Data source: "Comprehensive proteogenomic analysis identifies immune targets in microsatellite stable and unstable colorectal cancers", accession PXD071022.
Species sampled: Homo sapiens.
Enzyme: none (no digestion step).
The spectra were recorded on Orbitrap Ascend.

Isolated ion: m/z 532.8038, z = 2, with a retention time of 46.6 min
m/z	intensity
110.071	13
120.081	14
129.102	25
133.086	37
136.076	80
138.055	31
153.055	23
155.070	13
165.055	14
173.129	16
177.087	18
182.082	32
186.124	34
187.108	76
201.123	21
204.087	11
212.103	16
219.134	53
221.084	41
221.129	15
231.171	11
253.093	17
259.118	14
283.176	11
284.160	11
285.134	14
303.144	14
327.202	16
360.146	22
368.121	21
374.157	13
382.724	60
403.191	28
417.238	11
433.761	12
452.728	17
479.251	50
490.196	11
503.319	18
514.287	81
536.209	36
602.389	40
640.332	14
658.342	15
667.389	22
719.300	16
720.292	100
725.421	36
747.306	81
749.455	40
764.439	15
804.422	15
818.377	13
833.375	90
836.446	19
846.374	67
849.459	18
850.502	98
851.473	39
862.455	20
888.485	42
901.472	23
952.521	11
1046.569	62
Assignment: DVTFVVEKK (confidence 0.99)
PTMs: none
Calculated monoisotopic mass: 1063.5914 Da
Share of listed intensity explained: 18%
Bond coverage: 4 of 8
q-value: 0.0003
Protein match: BTB/POZ domain-containing protein 9 (BTBD9, Q96Q07)
Location: 37-45
Organism: Homo sapiens
Precursor neutral mass: 1063.593 Da
Order taken from the database: D1-V2, V6-K9
Assignments: y4 = 503.32, y5 = 602.39, y6 = 749.46, y7 = 850.50, y1-H2O = 129.10, y7-NH3^2 = 417.24, b8-NH3 = 901.47, a2 = 187.11, imm F = 120.08